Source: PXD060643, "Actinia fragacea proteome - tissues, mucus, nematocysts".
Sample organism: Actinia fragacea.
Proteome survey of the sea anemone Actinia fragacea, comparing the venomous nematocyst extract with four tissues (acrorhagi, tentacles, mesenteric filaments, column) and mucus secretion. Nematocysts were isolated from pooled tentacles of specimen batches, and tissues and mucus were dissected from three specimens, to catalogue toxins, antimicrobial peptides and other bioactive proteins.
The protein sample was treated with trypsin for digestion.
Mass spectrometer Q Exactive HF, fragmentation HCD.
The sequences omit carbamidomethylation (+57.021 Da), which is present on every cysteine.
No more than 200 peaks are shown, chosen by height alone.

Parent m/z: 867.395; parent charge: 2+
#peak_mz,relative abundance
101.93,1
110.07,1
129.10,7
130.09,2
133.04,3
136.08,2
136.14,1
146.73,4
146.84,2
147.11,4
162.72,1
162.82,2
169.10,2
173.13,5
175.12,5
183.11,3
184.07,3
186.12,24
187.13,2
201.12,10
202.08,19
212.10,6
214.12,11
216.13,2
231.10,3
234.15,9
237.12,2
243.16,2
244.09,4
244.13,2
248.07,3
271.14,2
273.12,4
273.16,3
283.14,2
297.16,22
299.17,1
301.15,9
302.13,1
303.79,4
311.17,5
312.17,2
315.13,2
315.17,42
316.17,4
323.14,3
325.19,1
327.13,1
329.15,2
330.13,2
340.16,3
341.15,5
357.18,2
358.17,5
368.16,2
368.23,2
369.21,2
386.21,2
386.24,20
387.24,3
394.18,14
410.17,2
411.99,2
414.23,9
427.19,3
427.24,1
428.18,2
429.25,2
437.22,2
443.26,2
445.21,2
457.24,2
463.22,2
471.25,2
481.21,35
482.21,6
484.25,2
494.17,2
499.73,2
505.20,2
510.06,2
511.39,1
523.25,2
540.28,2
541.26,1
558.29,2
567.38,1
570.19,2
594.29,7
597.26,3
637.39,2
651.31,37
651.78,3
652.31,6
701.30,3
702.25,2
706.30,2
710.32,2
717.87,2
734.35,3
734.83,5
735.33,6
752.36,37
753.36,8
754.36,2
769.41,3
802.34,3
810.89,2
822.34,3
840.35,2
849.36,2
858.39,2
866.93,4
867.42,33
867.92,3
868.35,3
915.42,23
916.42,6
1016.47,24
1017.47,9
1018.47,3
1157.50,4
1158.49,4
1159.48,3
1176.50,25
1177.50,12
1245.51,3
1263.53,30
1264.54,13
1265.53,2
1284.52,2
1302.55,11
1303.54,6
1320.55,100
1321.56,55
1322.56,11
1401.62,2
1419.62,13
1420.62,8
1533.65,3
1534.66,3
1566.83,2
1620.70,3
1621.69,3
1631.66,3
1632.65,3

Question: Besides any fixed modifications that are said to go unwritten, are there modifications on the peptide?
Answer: No, nothing to report.

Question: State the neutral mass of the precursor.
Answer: 1732.775 Da; that is (m/z − 1.00728) times 2.

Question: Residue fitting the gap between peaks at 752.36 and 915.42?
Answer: It works out to 163.06, which fits tyrosine (Y) (residue mass 163.06).

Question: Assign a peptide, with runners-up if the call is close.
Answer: {"ISNVGSCTYTGLSCSK": "near certain, 99%"}

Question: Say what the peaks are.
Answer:
ion	m/z
y1	147.11
y2	234.15
y3	394.18
y4	481.21
y5	594.29
y6	651.31
y7	752.36
y8	915.42
y9	1016.47
y10	1176.50
y11	1263.53
y12	1320.55
y13	1419.62
y13^2	710.32
y15	1620.70
b2	201.12
b3	315.17
b4	414.23
b5	471.25
b6	558.29
y1-H2O	129.10
y1-NH3	130.09
y2-H2O	216.13
y7-H2O	734.35
y7-NH3	735.33
y9-H2O^2	499.73
y10-H2O	1158.49
y10-NH3	1159.48
y11-H2O	1245.51
y12-H2O	1302.55
y12-H2O^2	651.78
y13-H2O	1401.62
b2-H2O	183.11
b3-H2O	297.16
b6-H2O	540.28
b6-NH3	541.26
b8-NH3	802.34
a2	173.13
a4	386.24
a5	443.26
prec-H2O^2	858.39
internal SN-H2O	184.07
internal NV-CO	186.12
internal SN	202.08
internal NV	214.12
internal VGS	244.13
internal SC	248.07
internal NVG	271.14
internal SNV-H2O	283.14
internal SNV	301.15
internal SNVG	358.17
immonium C(cam)	133.04
immonium Y	136.08
internal NV-CO isotope	187.13
b3 isotope	316.17
a4 isotope	387.24
y4 isotope	482.21
y6 isotope	652.31
y7 isotope	753.36
y8 isotope	916.42
y9 isotope	1017.47
y9 2nd isotope	1018.47
y10 isotope	1177.50
y11 isotope	1264.54
y12-H2O isotope	1303.54
y12 isotope	1321.56
y12 2nd isotope	1322.56
y13 isotope	1420.62
y15 isotope	1621.69

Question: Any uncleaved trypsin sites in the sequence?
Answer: No missed sites.

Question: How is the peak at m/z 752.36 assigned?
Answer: m/z 752.36 is assigned as y7, that is, the last 7 residues (TGLSCSK), charge 1+.